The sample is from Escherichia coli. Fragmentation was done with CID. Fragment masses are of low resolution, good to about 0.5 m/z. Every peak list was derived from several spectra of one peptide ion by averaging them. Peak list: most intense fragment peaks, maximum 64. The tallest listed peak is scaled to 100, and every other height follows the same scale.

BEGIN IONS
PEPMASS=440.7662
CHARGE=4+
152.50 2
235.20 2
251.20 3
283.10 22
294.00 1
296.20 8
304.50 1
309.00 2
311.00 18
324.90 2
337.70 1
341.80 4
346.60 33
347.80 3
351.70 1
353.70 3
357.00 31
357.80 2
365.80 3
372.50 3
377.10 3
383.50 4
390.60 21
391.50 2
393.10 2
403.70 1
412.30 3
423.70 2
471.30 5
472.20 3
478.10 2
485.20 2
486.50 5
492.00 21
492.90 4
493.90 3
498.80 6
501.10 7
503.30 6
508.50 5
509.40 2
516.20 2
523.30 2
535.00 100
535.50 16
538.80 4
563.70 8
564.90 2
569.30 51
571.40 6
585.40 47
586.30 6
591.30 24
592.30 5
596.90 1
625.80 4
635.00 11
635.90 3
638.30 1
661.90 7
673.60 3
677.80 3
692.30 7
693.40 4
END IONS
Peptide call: HLAVAVTPVAGQLDLKK [99%]
Modifications: none
Chemical formula: C80H138N22O22
Matched intensity: 57%
Peak annotations: [(503.30, "y4"), (535.00, "y10++"), (357.00, "y10+++"), (585.40, "y11++"), (390.60, "y11+++"), (635.00, "y12++"), (251.20, "b2"), (492.00, "b5"), (591.30, "b6"), (692.30, "b7"), (346.60, "b7++"), (563.70, "b12-H2O++"), (492.90, "b5 M+1"), (592.30, "b6 M+1"), (693.40, "b7 M+1")]